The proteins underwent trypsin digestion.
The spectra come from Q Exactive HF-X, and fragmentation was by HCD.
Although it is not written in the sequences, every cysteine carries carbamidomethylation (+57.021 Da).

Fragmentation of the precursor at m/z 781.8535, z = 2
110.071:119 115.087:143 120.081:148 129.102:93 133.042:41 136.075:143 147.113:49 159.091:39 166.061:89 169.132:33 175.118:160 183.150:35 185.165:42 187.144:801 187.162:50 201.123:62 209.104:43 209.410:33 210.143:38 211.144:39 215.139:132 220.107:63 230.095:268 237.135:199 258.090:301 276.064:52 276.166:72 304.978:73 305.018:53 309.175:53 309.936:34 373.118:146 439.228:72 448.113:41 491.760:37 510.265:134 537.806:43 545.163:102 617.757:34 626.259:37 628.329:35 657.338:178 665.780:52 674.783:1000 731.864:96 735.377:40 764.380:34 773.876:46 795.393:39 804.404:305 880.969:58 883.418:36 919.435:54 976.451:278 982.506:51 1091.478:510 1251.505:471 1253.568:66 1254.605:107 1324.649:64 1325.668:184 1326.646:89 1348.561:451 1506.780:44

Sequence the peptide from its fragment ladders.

Taking the precursor at m/z 781.8535 with its charge of 2+, we get a neutral mass of 1561.692 Da.

y series from the C-terminal end, starting value H2O + H+ (19.018):
y1 175.118: +156.100 = R
y2 276.166: +101.048 = T
y3 439.228: +163.062 = Y
y4 510.265: +71.037 = A
y5 657.338: +147.073 = F
y6 804.404: +147.066 = F
y7 919.435: +115.031 = D
y8 976.451: +57.016 = G
y9 1091.478: +115.027 = D
y10 1251.505: +160.027 = C(+57.02)
y11 1348.561: +97.056 = P
Beyond the last y ion, up to the whole peptide (MH+): 214.14 = a gap consistent with L/I + T

Combined: <214.14>PCDGDFFAYTR. These steps give only the mass of each gap.

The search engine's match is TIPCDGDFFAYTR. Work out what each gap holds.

TI weighs 214.132, for the gap of 214.14.
Peptide mass: 1561.687 Da (calculated).

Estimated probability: 0.99
Fragment ions: y_1 at 175.12, y_2 at 276.17, y_3 at 439.23, y_4 at 510.27, y_5 at 657.34, y_6 at 804.40, y_7 at 919.44, y_8 at 976.45, y_9 at 1091.48, y_10 at 1251.51, y_10^2 at 626.26, y_11 at 1348.56, y_11^2 at 674.78, b_2 at 215.14, y_11-H2O^2 at 665.78, a_2 at 187.14, int. IP-CO at 183.15, int. IP at 211.14, int. PC-CO at 230.10, int. PC at 258.09, int. CD at 276.06, int. PCD at 373.12, int. CDGD at 448.11, int. PCDGD at 545.16, immonium F at 120.08, immonium C(cam) at 133.04, immonium Y at 136.08